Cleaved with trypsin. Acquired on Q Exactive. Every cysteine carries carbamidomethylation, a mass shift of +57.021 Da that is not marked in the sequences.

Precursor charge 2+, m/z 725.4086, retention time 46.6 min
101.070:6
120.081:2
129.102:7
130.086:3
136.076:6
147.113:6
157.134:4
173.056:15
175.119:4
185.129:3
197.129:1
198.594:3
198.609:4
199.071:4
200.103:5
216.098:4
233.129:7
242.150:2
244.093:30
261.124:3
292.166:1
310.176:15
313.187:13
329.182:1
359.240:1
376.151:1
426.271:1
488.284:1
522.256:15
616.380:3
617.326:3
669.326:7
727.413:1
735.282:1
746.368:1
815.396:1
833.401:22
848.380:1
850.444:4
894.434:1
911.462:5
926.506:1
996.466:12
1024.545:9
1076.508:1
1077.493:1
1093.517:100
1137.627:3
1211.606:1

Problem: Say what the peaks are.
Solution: y1 +K 147.113, y2 +Y 310.176, y4 +PD 522.256, y5 +F 669.326, y7 +NK 911.462, y8 +L 1024.545, y9 +I 1137.627, b2 +IA 185.129, b3 +Q 313.187, b4 +I 426.271, y1-H2O 129.102, y1-NH3 130.086, y2-H2O 292.166, y7-NH3 894.434, a2 157.134, PDY internal 376.151, imm(Q) 101.070, imm(F) 120.081, imm(Y) 136.076

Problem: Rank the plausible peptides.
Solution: IAQILNKFPDYK
Confidence in the match: high, 99%

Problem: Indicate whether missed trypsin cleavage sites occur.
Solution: Uncut after K7; total 1.

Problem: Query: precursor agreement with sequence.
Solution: The calculated m/z equals 725.4087; accordingly, the error equals -0.1 ppm.

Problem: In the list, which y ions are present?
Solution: y1, y2, y4, y5, y7, y8 and y9.

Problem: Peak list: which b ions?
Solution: b2, b3 and b4.